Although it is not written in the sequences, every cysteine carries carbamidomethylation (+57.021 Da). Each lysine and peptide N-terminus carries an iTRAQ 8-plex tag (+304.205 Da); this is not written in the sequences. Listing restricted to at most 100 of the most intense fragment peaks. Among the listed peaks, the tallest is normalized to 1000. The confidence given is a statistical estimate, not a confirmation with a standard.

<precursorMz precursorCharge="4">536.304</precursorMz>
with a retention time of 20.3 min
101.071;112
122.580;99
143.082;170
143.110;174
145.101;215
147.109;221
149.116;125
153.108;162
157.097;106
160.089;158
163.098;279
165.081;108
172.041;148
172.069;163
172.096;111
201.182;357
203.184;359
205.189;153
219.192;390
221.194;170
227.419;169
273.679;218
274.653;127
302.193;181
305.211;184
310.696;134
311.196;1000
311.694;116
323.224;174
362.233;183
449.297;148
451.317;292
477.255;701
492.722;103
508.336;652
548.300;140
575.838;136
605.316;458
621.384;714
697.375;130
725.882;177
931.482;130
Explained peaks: 451.317 [y1 +K] | 508.336 [y2 +G] | 621.384 [y3 +P[+15.9949]] | 311.196 [y3(2+)] | 362.233 [b1 +G] | 477.255 [b2 +D] | 548.300 [b3 +A] | 605.316 [b4 +G] | 575.838 [b6(2+) +P[+15.9949]K] | 697.375 [b9(2+) +GAD] | 725.882 [b10(2+) +G] | 305.211 [cleaved tag]
Match: GDAGP[+15.9949]KGADGAP[+15.9949]GK - 90%
Mods: oxidation on P5 and oxidation on P12
Molecular formula: C70[13C]21H152N25[15N]3O30
Monoisotopic mass: 2141.1845 Da
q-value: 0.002
Stretches of unproven order: P5-K6, G7-D9

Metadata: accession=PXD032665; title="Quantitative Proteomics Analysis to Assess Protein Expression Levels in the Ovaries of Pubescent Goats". Sample from Capra hircus. The sample: strain: Anhui white goat; material: ovary; itraq mix: prepubertal and pubertal ovaries. Cleaved with trypsin. Tandem mass spectra were obtained on Q Exactive HF.